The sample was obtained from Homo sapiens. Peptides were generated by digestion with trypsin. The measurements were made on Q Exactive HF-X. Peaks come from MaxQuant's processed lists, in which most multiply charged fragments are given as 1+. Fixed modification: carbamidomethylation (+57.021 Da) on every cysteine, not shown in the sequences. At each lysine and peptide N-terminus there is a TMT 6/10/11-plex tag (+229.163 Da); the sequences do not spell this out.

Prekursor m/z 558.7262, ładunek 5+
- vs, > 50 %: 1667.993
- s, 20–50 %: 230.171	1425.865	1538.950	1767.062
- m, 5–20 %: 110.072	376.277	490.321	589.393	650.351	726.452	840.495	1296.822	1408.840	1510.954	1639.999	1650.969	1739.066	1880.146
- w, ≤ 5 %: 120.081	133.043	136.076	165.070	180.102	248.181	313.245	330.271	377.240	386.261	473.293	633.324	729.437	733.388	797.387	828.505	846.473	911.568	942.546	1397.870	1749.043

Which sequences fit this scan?
FLVHNVKELEVLLM[Oxidation]CNK
Est. probability: 99%

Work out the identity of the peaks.
376.277 (y1) | 650.351 (y3) | 797.387 (y4) | 377.240 (b1) | 490.321 (b2) | 589.393 (b3) | 726.452 (b4) | 840.495 (b5) | 1296.822 (b7) | 1425.865 (b8) | 1538.950 (b9) | 1667.993 (b10) | 1767.062 (b11) | 1880.146 (b12) | 473.293 (y2-NH3) | 633.324 (y3-NH3) | 733.388 (y4-CH4SO) | 846.473 (y5-CH4SO) | 1408.840 (b8-NH3) | 1650.969 (b10-NH3) | 1749.043 (b11-H2O) | 1397.870 (a8) | 1510.954 (a9) | 1639.999 (a10) | 1739.066 (a11) | 729.437 (internal KELE) | 110.072 (immonium H) | 120.081 (immonium F) | 133.043 (immonium C(cam)) | 230.171 (whole tag)

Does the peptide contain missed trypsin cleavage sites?
Total missed: 1 (after K7).

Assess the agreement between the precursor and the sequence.
The m/z calculates to 558.7263, so the error is -0.2 ppm.

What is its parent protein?
Large ribosomal subunit protein eL32 (RPL32, P62910), residues 77 to 93.